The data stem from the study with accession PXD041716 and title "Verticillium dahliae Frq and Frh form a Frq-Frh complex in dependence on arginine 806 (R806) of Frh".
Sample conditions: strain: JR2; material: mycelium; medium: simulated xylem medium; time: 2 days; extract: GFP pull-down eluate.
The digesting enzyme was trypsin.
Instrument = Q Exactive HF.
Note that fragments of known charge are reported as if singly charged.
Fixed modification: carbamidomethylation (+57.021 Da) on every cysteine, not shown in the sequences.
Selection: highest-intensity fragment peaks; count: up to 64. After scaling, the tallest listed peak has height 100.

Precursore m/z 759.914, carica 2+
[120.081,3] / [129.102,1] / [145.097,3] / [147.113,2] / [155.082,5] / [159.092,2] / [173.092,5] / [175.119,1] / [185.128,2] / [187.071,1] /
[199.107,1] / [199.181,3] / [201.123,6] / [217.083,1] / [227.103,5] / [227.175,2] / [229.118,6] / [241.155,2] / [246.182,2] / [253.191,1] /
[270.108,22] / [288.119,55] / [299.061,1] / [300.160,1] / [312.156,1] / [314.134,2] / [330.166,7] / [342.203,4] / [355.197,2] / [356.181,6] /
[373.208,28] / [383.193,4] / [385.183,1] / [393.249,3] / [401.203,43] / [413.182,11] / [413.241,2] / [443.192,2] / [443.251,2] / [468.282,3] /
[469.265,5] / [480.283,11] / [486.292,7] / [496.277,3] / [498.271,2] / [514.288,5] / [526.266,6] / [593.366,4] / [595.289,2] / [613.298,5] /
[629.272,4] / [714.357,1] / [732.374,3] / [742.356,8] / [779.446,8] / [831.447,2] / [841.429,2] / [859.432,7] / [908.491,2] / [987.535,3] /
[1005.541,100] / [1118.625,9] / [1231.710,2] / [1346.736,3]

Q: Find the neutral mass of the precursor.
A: 1517.813 Da. Working: subtract the proton mass 1.00728 from the m/z, then multiply by 2.

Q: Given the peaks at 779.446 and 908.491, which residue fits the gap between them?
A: Taking the difference yields 129.045, in agreement with glutamate (E), residue mass 129.043.

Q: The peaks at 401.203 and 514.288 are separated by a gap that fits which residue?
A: The spacing comes out at 113.085. That corresponds to leucine or isoleucine (L/I), residue mass 113.084.

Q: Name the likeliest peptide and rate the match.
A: ATDLIPEWLSFVK (prob. 0.99)

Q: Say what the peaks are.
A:
m/z 120.08: imm. F
m/z 129.10: y_1-H2O
m/z 145.10: a_2
m/z 147.11: y_1
m/z 155.08: b_2-H2O
m/z 159.09: imm. W
m/z 173.09: b_2
m/z 199.11: int(PE-CO)
m/z 199.18: int(LI-CO)
m/z 201.12: int(LS)
m/z 217.08: int(TD)
m/z 227.10: int(PE)
m/z 227.18: int(LI)
m/z 229.12: int(DL)
m/z 246.18: y_2
m/z 270.11: b_3-H2O
m/z 288.12: b_3
m/z 312.16: int(TDL-H2O)
m/z 330.17: int(TDL)
m/z 342.20: int(DLI)
m/z 373.21: a_4
m/z 383.19: b_4-H2O
m/z 393.25: y_3
m/z 401.20: b_4
m/z 413.18: int(PEW)
m/z 443.25: int(TDLI)
m/z 480.28: y_4
m/z 486.29: a_5
m/z 496.28: b_5-H2O
m/z 514.29: b_5
m/z 526.27: int(IPEW)
m/z 593.37: y_5
m/z 613.30: int(PEWLS)
m/z 779.45: y_6
m/z 908.49: y_7
m/z 987.54: y_8-H2O
m/z 1005.54: y_8
m/z 1118.63: y_9
m/z 1231.71: y_10
m/z 1346.74: y_11

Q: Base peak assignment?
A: That's y_8 at m/z 1005.541, in other words the last 8 residues (PEWLSFVK), charge 1+.